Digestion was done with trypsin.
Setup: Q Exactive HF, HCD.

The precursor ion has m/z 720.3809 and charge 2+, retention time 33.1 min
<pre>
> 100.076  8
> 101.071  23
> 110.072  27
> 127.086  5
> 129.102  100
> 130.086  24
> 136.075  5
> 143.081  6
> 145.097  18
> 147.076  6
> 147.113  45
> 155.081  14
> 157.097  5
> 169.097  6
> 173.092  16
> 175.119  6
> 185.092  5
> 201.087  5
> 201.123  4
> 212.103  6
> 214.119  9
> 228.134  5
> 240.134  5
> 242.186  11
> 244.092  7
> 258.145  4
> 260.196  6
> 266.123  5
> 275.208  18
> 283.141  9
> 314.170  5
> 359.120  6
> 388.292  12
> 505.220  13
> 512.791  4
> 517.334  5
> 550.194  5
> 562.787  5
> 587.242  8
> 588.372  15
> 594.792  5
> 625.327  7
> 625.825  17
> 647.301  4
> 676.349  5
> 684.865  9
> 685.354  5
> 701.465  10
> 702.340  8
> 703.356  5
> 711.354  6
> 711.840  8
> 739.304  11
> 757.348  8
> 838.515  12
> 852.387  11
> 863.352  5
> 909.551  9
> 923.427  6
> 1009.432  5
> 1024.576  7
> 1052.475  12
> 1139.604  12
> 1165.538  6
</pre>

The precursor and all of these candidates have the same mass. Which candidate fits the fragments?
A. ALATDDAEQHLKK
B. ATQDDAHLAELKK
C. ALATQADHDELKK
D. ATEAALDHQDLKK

Answer: B (ATQDDAHLAELKK). Matching b and y ions: 6 for A, 17 for B, 8 for C and 7 for D.

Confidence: 99%
Annotated peaks:
147.11	y1
275.21	y2
388.29	y3
517.33	y4
588.37	y5
838.52	y7
909.55	y8
1024.58	y9
512.79	y9^2
1139.60	y10
684.87	y12^2
173.09	b2
739.30	b7
852.39	b8
923.43	b9
1052.48	b10
1165.54	b11
129.10	y1-18
130.09	y1-17
625.33	y11-18^2
625.83	y11-17^2
676.35	y12-17^2
155.08	b2-18
283.14	b3-18
145.10	a2
201.09	internal AE
242.19	internal LK
244.09	internal QD
314.17	internal LAE
359.12	internal QDD
101.07	immonium Q
110.07	immonium H